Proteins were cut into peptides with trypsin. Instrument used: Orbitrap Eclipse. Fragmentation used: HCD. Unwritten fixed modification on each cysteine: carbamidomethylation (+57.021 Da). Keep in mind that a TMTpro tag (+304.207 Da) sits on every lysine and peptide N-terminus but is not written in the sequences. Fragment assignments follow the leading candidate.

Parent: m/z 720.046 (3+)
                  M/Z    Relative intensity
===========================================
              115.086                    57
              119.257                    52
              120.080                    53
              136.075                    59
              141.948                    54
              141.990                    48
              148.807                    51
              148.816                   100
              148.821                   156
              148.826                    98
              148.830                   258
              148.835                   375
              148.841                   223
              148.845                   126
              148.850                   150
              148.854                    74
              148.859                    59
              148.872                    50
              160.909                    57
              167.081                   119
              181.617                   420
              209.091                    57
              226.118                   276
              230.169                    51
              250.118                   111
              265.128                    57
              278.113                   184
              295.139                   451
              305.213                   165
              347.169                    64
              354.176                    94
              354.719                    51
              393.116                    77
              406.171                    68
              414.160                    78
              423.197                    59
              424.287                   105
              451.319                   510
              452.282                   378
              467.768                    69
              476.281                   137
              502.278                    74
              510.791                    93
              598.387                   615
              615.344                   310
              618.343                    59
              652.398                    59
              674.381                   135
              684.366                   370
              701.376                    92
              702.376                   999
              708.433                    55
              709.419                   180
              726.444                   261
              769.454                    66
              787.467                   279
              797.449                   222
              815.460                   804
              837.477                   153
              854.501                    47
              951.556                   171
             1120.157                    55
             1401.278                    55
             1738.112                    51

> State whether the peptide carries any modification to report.
Yes, it is modified: phosphorylation on S7.

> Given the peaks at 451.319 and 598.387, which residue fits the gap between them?
The residue mass of phenylalanine (F) is 147.068, which matches the gap of 147.068.

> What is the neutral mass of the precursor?
M = (m/z − 1.00728) × 3 = 2157.116 Da.

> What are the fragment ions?
mz,ion
120.080,imm F
136.075,imm Y
226.118,internal PQ
305.213,intact tag
354.176,internal PQQ
393.116,internal PQS(ph)
424.287,a1
451.319,y1
452.282,b1
467.768,y5-NH3++
476.281,y5++
510.791,y6-H3PO4++
598.387,y2
615.344,b2
674.381,a3
684.366,b3-H2O
702.376,b3
708.433,y3-H2O
709.419,y3-NH3
726.444,y3
787.467,a4
797.449,b4-H2O
815.460,b4
837.477,y4-NH3
854.501,y4
951.556,y5

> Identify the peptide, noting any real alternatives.
FYSLPQS(ph)PQQFK (very strong, 99%)

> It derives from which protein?
Aspartate--tRNA ligase, mitochondrial (DARS2, Q6PI48), residues 236 to 247.

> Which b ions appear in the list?
b1, b2, b3 and b4.

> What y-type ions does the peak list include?
y1, y2, y3, y4 and y5.